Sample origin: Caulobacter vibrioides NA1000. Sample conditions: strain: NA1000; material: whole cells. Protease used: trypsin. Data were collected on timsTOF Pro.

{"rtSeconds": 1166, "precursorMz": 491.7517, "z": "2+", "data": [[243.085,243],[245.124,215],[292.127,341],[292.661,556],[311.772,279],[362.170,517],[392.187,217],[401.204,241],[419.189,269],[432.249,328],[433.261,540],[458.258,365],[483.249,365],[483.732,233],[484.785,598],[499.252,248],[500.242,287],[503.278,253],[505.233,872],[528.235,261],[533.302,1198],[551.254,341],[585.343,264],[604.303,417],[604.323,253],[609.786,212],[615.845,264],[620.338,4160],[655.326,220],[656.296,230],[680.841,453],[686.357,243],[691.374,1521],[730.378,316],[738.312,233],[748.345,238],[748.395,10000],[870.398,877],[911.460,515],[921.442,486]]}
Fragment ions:
  292.13 b3
  432.25 y4
  533.30 y5
  551.25 b6
  620.34 y6
  691.37 y7
  730.38 y8-H2O
  748.40 y8
  911.46 y9
Possible identities:
1) AYGASTLSGR | confident, 99%
Chemical formula: C41H67N13O15 | Theoretical neutral mass: 981.4880 Da | Precursor error: +0.9 ppm | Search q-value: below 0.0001 | Source protein: Acyltransferase (CCNA_03052, A0A0H3CDT5) | Stretches of unproven order: L7-R10